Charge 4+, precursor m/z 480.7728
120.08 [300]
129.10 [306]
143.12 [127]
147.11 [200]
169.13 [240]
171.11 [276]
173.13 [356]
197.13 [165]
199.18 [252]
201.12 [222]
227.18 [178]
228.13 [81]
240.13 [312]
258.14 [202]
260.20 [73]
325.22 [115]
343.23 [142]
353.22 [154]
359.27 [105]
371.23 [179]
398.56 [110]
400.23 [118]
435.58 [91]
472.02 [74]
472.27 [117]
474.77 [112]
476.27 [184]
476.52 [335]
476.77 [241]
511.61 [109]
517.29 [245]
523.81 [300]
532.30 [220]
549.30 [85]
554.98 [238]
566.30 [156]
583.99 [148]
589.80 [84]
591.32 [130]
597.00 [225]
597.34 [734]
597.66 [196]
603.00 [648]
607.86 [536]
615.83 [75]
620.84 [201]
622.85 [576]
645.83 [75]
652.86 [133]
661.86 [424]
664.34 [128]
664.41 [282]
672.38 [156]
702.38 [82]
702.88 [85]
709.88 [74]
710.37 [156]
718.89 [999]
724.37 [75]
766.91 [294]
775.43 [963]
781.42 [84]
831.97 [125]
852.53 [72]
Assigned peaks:
147.11: y(1)
260.20: y(2)
359.27: y(3)
852.53: y(7)
523.81: y(9)(2+)
597.34: y(10)(2+)
398.56: y(10)(3+)
661.86: y(11)(2+)
718.89: y(12)(2+)
775.43: y(13)(2+)
517.29: y(13)(3+)
831.97: y(14)(2+)
554.98: y(14)(3+)
583.99: y(15)(3+)
603.00: y(16)(3+)
171.11: b(2)
258.14: b(3)
371.23: b(4)
781.42: b(14)(2+)
129.10: y(1)-H2O
652.86: y(11)-H2O(2+)
709.88: y(12)-H2O(2+)
766.91: y(13)-NH3(2+)
240.13: b(3)-H2O
353.22: b(4)-H2O
710.37: b(7)-NH3
143.12: a(2)
343.23: a(4)
476.27: parent-H2O(4+)
476.52: parent-NH3(4+)
173.13: SI-CO internal
199.18: IL-CO internal
201.12: SI internal
227.18: IL internal
228.13: LN internal
120.08: F immonium
476.77: parent-NH3(4+)+i
Call: LGSILNEFGHHKIDVLK
Confidence: 99%
Alternatives: nothing close
Mods: none
Chemical formula: C88H142N24O24
Calculated mass: 1919.0629 Da
Share of listed intensity explained: 69%
Measured neutral mass: 1919.062 Da
Order taken from the database: G9-H10, H11-D14

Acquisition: Conditions of this sample: run type: standard. Fragmentation was done with HCD. Material: synthetic peptides.